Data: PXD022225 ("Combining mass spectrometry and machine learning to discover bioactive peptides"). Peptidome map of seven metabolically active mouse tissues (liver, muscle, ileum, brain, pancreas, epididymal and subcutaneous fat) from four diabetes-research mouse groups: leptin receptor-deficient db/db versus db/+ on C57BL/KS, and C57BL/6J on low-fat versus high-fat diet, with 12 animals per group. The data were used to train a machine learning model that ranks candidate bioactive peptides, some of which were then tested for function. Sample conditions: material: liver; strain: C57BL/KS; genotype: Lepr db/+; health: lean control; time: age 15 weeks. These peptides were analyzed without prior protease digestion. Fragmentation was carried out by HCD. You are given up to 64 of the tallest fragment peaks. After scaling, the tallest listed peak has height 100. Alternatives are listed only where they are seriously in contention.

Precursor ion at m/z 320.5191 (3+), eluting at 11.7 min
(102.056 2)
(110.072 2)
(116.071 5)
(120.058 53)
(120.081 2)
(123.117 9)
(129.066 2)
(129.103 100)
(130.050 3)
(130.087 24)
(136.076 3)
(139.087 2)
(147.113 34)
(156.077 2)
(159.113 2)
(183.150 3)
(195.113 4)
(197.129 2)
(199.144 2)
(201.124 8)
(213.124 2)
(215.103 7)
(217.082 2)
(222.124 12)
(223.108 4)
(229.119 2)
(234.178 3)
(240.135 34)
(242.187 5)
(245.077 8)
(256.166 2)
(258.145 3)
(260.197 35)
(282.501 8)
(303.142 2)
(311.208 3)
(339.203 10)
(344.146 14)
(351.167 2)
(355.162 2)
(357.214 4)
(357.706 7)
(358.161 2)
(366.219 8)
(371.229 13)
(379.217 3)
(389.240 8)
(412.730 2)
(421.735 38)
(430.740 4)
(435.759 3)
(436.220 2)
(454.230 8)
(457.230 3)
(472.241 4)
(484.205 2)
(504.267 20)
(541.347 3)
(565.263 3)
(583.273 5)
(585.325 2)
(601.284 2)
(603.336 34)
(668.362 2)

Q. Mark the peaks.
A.
- y_1, 147.11
- y_2, 260.20
- y_3, 389.24
- y_4, 504.27
- y_5, 603.34
- y_6^2, 366.22
- y_7^2, 430.74
- b_2, 229.12
- b_3, 357.21
- y_1-H2O, 129.10
- y_1-NH3, 130.09
- y_2-H2O, 242.19
- y_3-H2O, 371.23
- y_5-H2O, 585.33
- y_6-NH3^2, 357.71
- y_7-H2O^2, 421.74
- b_3-H2O, 339.20
- a_2, 201.12
- internal-VD, 215.10
- internal-DE-CO, 217.08
- internal-EK-H2O, 240.14
- internal-DE, 245.08
- internal-EK, 258.15
- internal-VDE, 344.15
- internal-DEL, 358.16
- internal-VDEL, 457.23
- internal-EKVD, 472.24
- imm(E), 102.06

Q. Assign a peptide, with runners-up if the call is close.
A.
* VEKVDELK | 99%

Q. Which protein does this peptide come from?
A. Acyl-CoA-binding protein (Dbi, P31786), residues 75 to 82.

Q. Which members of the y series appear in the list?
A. y1, y2, y3, y4, y5, y6 and y7.